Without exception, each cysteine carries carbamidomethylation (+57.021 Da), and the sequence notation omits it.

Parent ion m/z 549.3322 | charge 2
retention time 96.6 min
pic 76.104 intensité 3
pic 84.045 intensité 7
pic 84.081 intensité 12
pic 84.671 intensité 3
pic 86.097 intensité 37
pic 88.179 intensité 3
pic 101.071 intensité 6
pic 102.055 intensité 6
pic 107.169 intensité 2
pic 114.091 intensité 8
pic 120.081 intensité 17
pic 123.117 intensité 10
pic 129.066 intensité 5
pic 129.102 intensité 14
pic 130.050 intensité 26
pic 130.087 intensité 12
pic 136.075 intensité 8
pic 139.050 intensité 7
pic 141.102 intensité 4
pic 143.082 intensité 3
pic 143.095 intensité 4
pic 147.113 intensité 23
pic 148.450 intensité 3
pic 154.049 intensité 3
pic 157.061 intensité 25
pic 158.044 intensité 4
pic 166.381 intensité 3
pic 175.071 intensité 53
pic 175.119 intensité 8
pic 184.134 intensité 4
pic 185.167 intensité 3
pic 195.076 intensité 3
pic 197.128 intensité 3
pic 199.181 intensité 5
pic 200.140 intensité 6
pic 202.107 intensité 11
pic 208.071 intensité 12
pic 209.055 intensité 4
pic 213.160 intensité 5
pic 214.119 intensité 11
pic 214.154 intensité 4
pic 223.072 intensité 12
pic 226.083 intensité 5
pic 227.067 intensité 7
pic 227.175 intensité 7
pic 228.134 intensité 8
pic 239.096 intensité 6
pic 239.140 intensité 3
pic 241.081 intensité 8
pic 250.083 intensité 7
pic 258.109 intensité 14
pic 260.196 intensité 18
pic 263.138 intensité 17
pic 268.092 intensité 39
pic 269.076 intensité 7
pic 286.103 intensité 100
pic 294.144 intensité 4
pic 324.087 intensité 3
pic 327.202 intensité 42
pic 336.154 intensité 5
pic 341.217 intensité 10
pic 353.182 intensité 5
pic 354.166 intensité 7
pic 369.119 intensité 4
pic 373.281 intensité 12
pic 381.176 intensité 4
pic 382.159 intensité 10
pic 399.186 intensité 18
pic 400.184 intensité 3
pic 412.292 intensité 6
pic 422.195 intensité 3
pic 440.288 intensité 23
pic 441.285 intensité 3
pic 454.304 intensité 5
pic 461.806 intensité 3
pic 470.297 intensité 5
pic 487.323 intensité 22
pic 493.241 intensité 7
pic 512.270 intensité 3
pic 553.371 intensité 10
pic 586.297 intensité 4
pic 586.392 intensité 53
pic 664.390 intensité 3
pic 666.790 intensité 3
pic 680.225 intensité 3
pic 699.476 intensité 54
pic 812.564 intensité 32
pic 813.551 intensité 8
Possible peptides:
1) (+42.01)-DQLIVNLLK | 0.65
Annotated peaks:
84.045 → imm(Q-NH3)
84.081 → imm(K-NH3)
86.097 → imm(L/I)
101.071 → imm(Q)
129.102 → y1-H2O
130.050 → a1
130.087 → y1-NH3
147.113 → y1
158.044 → b1
199.181 → int. LI-CO
200.140 → int. NL-CO
213.160 → int. IV
214.119 → int. VN
227.175 → int. LI
228.134 → int. NL
258.109 → a2
260.196 → y2
268.092 → b2-H2O
269.076 → b2-NH3
286.103 → b2
327.202 → int. IVN
341.217 → int. NLL
373.281 → y3
381.176 → b3-H2O
382.159 → b3-NH3
399.186 → b3
440.288 → int. LIVN
454.304 → int. QLIV
470.297 → y4-NH3
487.323 → y4
512.270 → b4
586.392 → y5
699.476 → y6
812.564 → y7

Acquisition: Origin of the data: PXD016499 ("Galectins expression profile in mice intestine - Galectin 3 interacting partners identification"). The sample was prepared from Mus musculus. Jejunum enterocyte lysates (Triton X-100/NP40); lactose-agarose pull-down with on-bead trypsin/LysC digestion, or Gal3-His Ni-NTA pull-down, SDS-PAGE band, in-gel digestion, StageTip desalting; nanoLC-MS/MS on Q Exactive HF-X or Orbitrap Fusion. Experimental condition: strain: C57BL/6; material: jejunum enterocytes. Protease for the digest: trypsin. Precursor fragmentation: HCD.